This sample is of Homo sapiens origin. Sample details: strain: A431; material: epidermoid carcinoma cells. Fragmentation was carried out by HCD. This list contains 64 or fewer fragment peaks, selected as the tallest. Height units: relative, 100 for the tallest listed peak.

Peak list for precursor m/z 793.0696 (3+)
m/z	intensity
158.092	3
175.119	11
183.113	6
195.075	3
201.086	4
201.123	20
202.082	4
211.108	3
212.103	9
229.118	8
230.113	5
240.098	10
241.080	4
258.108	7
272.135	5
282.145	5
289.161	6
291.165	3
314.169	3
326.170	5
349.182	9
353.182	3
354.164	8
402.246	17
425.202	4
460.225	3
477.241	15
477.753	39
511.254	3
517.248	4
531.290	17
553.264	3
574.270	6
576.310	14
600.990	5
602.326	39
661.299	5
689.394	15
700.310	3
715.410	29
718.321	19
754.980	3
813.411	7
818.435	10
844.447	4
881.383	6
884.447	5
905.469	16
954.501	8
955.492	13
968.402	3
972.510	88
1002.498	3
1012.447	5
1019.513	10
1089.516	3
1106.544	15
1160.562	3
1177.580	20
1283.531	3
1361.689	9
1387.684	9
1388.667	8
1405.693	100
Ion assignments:
175.119	y1
349.182	y3
477.241	y4
576.310	y5
689.394	y6
818.435	y7
905.469	y8
1019.513	y9
1106.544	y10
1177.580	y11
1405.693	y13
158.092	y1-17
1089.516	y10-17
1160.562	y11-17
1387.684	y13-18
1388.667	y13-17
477.753	b8-18^2
201.123	internal EV-28
202.082	internal SN
211.108	internal EV-18
229.118	internal EV
Best hit: [Acetyl]-SKTEELNKEVASNSELVQSSR [95%] / SKTEELNK[Acetyl]EVASNSELVQSSR [5%]
Localization is not certain.
Modified residues: acetylation on the N-terminus | Elemental formula: C97H165N29O40 | Calculated mass: 2376.1769 Da | Precursor error: +4.2 ppm | Matched intensity: 45% | Backbone bonds with an ion: 11 of 20 | Source protein: Keratin, type I cytoskeletal 16 (KRT16, P08779) | Position in protein: 310-330 | Species: Homo sapiens | Measured neutral mass: 2376.187 Da | Order not fixed by the main ion series: S1-K8, E9-V10